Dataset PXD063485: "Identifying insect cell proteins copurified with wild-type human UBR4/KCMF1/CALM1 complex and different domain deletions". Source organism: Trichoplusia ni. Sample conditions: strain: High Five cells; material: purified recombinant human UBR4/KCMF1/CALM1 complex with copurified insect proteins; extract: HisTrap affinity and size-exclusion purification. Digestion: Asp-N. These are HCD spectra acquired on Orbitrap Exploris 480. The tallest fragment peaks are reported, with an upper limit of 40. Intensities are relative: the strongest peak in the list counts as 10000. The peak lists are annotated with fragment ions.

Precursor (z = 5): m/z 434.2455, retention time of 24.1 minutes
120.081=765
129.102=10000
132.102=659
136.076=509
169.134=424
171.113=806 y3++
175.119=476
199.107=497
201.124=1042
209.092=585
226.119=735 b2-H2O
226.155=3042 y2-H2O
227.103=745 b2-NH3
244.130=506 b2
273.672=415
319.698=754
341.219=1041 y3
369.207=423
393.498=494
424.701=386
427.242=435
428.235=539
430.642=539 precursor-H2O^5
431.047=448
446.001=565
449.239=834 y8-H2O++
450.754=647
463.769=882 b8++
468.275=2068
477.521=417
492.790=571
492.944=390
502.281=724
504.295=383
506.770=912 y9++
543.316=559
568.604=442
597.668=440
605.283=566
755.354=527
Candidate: DKSKPKIETKPEKESTPKP
Chance of being right: 60%
Runners-up: none close